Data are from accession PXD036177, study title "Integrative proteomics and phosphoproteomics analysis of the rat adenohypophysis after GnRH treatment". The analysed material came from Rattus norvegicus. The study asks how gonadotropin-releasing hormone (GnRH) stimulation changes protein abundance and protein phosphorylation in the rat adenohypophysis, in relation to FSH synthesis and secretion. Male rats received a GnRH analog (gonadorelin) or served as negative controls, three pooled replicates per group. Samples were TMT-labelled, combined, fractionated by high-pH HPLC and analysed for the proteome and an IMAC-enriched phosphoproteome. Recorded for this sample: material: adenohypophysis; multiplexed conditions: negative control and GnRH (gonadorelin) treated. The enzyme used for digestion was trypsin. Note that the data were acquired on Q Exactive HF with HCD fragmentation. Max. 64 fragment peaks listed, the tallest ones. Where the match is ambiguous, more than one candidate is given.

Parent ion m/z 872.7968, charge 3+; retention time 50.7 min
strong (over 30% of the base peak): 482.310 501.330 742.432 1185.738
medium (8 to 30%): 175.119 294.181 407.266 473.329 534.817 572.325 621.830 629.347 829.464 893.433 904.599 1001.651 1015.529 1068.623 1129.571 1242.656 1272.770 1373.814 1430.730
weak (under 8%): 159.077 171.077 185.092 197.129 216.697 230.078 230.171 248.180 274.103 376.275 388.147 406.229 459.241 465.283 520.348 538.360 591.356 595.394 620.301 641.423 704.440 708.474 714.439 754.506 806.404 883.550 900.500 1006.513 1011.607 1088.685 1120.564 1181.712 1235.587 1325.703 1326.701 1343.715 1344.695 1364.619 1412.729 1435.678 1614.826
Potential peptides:
1. (tmt)-ILANLEQGLAEDGGLSSVTQESR, 90%
PTMs: a TMT 6/10/11-plex tag on the N-terminus; Chemical formula: C107[13C]4H187N30[15N]O41; Bond coverage: 14 of 22; Protein: Trafficking protein particle complex subunit 12 (Trappc12, D3ZE49); Species: Rattus norvegicus; Precursor neutral mass: 2615.369 Da
Fragment assignments: 175.12 is y1; 230.17 is cleaved tag; 620.30 is y5; 641.42 is b4; 754.51 is b5; 806.40 is y7; 883.55 is b6; 893.43 is y8; 1006.51 is y9; 1011.61 is b7; 1068.62 is b8; 1120.56 is y11; 1181.71 is b9; 1235.59 is y12; 1364.62 is y13; 1435.68 is y14
Probable second peptide in the scan: (tmt)-DNLGISADNLTSPSPPVLIPPLR/3 at m/z 872.49, with 459.24 is b2; 482.31 is y4; 572.33 is b3; 595.39 is y5; 629.35 is b4; 708.47 is y6; 742.43 is b5; 829.46 is b6; 900.50 is b7; 904.60 is y8; 1001.65 is y9; 1015.53 is b8; 1088.69 is y10; 1129.57 is b9; 1185.74 is y11; 1242.66 is b10; 1272.77 is y12; 1373.81 is y13; 1430.73 is b12; 1614.83 is b14